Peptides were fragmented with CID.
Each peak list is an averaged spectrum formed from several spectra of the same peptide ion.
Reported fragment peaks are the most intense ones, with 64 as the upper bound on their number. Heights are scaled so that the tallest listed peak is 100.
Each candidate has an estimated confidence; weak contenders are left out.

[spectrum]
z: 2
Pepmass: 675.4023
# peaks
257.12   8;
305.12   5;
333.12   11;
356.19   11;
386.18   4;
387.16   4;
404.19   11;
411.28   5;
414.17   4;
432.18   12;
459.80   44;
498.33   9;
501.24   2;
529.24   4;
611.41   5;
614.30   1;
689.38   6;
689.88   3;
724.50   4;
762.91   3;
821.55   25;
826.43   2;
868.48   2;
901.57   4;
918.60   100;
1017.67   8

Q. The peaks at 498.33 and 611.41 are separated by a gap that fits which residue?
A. The distance between the peaks is 113.08, which fits the residue mass of leucine or isoleucine (L/I), 113.08.

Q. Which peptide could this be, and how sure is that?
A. GSGMVPPLLPLLR - very strong, 99%

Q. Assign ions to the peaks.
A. 498.33: y4, 611.41: y5, 724.50: y6, 821.55: y7, 411.28: y7++, 918.60: y8, 459.80: y8++, 1017.67: y9, 333.12: b4, 432.18: b5, 529.24: b6, 901.57: y8-NH3, 414.17: b5-H2O, 305.12: a4, 404.19: a5, 501.24: a6